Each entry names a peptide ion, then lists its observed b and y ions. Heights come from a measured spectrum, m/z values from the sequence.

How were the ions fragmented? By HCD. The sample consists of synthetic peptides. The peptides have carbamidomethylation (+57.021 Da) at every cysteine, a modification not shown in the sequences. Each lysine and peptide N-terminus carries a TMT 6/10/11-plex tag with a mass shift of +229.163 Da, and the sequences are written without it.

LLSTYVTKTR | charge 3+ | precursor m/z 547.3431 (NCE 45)
175.119 939 y1
276.167 130 y2
317.216 50 y3^2
343.254 999 b1
367.740 50 y4^2
417.274 40 y5^2
456.338 549 b2
498.806 50 y6^2
543.370 629 b3
549.329 80 y7^2
592.845 120 y8^2
633.424 70 y3
644.418 769 b4
649.388 180 y9^2
734.472 280 y4
807.481 360 b5
833.541 220 y5
906.550 110 b6
996.604 200 y6
1097.652 160 y7
1184.684 370 y8
1297.768 100 y9

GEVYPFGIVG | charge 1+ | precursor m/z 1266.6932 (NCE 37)
175.108 10 y2
287.192 70 b1
416.234 999 b2
515.303 929 b3
589.334 20 y6
678.366 659 b4
775.419 70 b5
922.487 110 b6
979.509 220 b7
1092.593 50 b8
1191.661 10 b9

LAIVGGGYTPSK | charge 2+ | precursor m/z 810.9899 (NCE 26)
343.254 509 b1
376.276 180 y1
414.291 639 b2
527.375 999 b3
560.361 839 y3
626.444 809 b4
661.408 300 y4
683.465 230 b5
740.487 120 b6
797.508 130 b7
824.472 90 y5
881.493 160 y6
938.514 240 y7
960.572 220 b8
995.536 969 y8
1061.619 480 b9
1094.604 819 y9
1207.688 330 y10
1245.704 70 b11
1278.725 350 y11

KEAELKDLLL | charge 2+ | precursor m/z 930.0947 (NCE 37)
587.428 100 b1
693.950 120 b6^2
716.471 80 b2
751.463 999 b7^2
787.508 50 b3
808.005 250 b8^2
830.555 40 y5
864.547 220 b9^2
916.550 110 b4
943.639 50 y6
1029.635 40 b5
1072.682 20 y7
1143.719 30 y8
1272.761 40 y9

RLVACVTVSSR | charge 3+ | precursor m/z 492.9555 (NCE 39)
175.119 527 y1
193.639 194 b1^2
250.181 83 b2^2
262.151 83 y2
299.716 83 b3^2
335.234 111 b4^2
349.183 389 y3
386.271 55 b1
415.249 527 b5^2
448.251 416 y4
464.784 278 b6^2
515.307 555 b7^2
549.299 999 y5
564.842 139 b8^2
598.424 28 b3
608.358 139 b9^2
648.367 361 y6
651.874 55 b10^2
669.461 55 b4
808.398 166 y7
829.492 83 b5
879.435 111 y8
978.504 28 y9
1029.608 55 b7
1091.588 55 y10

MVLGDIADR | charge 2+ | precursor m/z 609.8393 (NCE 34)
175.119 999 y1
290.146 30 y2
361.211 290 b1
460.279 240 b2
474.267 769 y4
573.363 120 b3
630.385 40 b4
646.315 80 y6
745.412 529 b5
759.400 80 y7
858.496 140 b6
929.533 40 b7
1044.560 160 b8

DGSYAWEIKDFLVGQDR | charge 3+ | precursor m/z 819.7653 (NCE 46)
175.119 999 y1
290.146 80 y2
345.197 410 b1
402.219 190 b2
418.204 40 y3
475.226 230 y4
489.251 639 b3
574.294 150 y5
652.314 669 b4
653.869 20 y9^2
687.378 100 y6
723.351 789 b5
754.911 30 b9^2
812.425 270 b10^2
834.447 639 y7
885.959 30 b11^2
903.491 10 y13^2
909.430 260 b6
949.474 110 y8
1038.473 280 b7
1151.557 70 b8
1306.732 20 y9

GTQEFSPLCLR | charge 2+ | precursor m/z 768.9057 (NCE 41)
175.119 879 y1
287.192 290 b1
288.203 190 y2
388.239 280 b2
448.234 120 y3
516.298 480 b3
561.318 40 y4
645.341 999 b4
658.370 300 y5
745.403 160 y6
792.409 430 b5
879.441 500 b6
892.471 290 y7
976.494 40 b7
1021.514 80 y8
1089.578 70 b8
1149.572 60 y9
1250.620 50 y10